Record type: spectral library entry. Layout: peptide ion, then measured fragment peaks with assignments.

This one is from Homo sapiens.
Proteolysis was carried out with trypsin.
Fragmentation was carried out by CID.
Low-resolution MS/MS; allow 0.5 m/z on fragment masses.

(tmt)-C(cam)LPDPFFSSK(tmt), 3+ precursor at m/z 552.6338
540.72,100;
480.44,63 b6++;
406.86,59 b5++;
376.27,54 y1;
463.24,47 y2;
959.44,44 b6;
715.32,42 b4;
466.41,41;
632.04,35 b9-H2O++;
597.47,34 b8++;
471.39,26 y6++ or b6-H2O++;
588.45,25 b8-H2O++;
697.41,24 y4;
349.31,23 y4++;
960.44,17 b6 iso1;
462.30,17 y6-H2O++;
532.27,12 y3-H2O;
514.37,10;
716.42,9 b4 iso1;
340.23,9;
331.42,8;
503.23,8 b2;
377.30,8 y1 iso1;
536.19,7;
623.03,7;
546.57,7 p-H2O+++;
464.28,7 y2 iso1;
812.31,7 b5;
479.70,7;
217.20,6;
698.41,6 y4 iso1;
679.18,5;
640.92,5 b9++;
661.36,5;
230.26,5;
539.80,4;
453.35,4;
392.22,4;
541.61,4;
785.51,3
Posterior probability: 99%

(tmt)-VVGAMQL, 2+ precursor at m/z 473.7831
408.32,100;
344.16,84;
556.33,78 b4;
464.93,73 p-H2O++;
687.33,54 b5;
260.19,37 y2;
462.61,27;
352.55,21;
557.37,17 b4 iso1;
344.85,15;
815.43,15 b6;
425.18,15;
243.17,12 y2-NH3;
329.28,11 b1;
688.37,10 b5 iso1;
242.23,9 y2-H2O;
456.53,9;
618.35,9 y6;
391.12,8 y3;
399.26,7;
353.27,7;
442.33,6;
428.34,6 b2;
816.33,5 b6 iso1;
358.60,5;
374.19,5 y3-NH3;
457.63,5;
425.78,5;
536.25,5;
616.25,4;
434.11,3;
535.61,3;
414.96,3;
328.19,3;
444.69,3;
376.19,3;
400.27,2;
330.08,2;
570.92,2;
671.25,2
Posterior probability: 99%

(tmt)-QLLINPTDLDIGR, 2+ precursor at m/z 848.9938
1125.81,100;
840.63,98;
1353.80,89;
345.30,89;
584.30,81 b3;
812.43,81;
1001.58,77;
573.34,73 y5;
811.43,65 b5;
1114.61,55;
585.41,50;
697.39,46 b4;
698.40,45;
1340.85,45;
1124.55,41 b8;
887.44,39;
574.37,39;
1227.65,37;
471.20,37 b2;
886.48,35 y8;
358.16,33 b1;
1541.06,28;
1354.76,28;
346.36,27;
472.28,27;
829.44,26;
1000.48,25 y9;
1543.00,24;
819.11,24;
1543.87,21;
630.34,21;
839.64,20;
1113.72,19;
1352.78,18 b10;
1226.67,18 y11;
813.43,17;
800.27,17;
820.76,16;
1542.00,16;
443.27,16 a2
Posterior probability: 99%